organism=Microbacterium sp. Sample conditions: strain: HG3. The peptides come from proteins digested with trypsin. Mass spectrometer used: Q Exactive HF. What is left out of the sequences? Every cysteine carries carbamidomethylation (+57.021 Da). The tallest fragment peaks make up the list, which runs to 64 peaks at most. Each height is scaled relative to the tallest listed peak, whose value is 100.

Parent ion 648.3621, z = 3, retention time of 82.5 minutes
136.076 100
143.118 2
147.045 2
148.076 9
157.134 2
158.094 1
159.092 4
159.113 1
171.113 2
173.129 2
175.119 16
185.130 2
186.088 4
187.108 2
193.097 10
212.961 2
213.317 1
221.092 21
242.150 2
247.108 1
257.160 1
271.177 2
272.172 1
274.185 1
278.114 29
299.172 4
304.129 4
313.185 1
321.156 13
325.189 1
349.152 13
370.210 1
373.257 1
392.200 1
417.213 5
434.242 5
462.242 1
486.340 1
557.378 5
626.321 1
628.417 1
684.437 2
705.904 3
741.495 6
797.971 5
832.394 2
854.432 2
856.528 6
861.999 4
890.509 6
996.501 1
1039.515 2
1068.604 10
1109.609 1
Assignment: YGGALASVRPDDLAAIVVR (prob. 99%)
Chemical formula: C86H143N25O26 | Matched intensity: 83% | Bond coverage: 14 of 18 | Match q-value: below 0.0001 | Residues the ladder does not order: L5-A6, S7-R9, P10-D11
What each peak is:
immonium Y: 136.076
AL-CO internal: 157.134
y1-NH3: 158.094
SV-CO internal: 159.113
y1: 175.119
AL internal: 185.130
GGA internal: 186.088
SV internal: 187.108
a2: 193.097
b2: 221.092
GAL internal: 242.150
y2-NH3: 257.160
y2: 274.185
b3: 278.114
GGAL internal: 299.172
GALA internal: 313.185
a4: 321.156
b4: 349.152
y3: 373.257
y4: 486.340
y5: 557.378
y6: 628.417
y13(2+): 705.904
y7: 741.495
y15(2+): 797.971
y8: 856.528
y17(2+): 861.999
y18(2+): 890.509
y10: 1068.604